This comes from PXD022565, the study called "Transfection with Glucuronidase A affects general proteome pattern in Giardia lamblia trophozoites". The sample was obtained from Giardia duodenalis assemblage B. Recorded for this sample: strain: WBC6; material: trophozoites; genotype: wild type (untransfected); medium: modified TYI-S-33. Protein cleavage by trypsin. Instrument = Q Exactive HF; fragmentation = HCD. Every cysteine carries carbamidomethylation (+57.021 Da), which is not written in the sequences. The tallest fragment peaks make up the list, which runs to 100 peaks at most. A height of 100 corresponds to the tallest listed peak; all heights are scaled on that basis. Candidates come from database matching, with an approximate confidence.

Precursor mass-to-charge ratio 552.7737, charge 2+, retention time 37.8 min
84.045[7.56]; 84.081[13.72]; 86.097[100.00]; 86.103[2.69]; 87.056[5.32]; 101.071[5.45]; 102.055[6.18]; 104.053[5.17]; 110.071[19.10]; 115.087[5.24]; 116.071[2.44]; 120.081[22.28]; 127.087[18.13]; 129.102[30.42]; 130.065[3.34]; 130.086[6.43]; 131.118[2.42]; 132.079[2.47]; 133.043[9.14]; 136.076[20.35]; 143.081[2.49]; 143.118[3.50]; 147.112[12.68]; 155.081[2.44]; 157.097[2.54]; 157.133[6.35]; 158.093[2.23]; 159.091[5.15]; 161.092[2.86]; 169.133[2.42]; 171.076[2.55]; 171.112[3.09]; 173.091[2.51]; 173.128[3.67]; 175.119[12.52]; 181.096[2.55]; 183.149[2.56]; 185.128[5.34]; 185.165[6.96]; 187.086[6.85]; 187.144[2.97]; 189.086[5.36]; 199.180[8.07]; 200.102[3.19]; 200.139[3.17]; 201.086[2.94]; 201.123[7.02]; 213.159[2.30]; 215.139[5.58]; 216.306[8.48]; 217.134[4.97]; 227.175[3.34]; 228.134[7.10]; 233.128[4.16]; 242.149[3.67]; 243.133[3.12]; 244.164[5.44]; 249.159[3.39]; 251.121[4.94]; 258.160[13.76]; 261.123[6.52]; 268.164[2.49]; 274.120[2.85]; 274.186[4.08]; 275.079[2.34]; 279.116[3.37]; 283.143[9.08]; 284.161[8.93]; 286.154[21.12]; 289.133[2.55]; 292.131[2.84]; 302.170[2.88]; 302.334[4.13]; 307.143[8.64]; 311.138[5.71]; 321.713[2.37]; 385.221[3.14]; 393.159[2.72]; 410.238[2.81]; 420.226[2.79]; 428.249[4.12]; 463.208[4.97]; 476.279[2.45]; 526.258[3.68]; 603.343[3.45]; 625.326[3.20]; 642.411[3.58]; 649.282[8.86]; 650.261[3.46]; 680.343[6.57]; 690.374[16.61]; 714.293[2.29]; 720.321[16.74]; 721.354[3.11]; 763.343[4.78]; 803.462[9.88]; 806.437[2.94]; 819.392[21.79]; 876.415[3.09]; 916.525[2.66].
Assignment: VWVAWACGR
Reliability: 0.99
PTMs: only the fixed ones
Molecular formula: C51H73N15O11S
Mass error: -0.6 ppm
Backbone bonds with an ion: 5 of 8
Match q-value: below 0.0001
Species: Giardia duodenalis
Explained peaks:
819.392 → y7
286.154 → b2
720.321 → y6
258.160 → a2
175.119 → y1
133.043 → imm(C(cam))
649.282 → y5
159.091 → imm(W)
463.208 → y4
385.221 → b3
158.093 → y1-NH3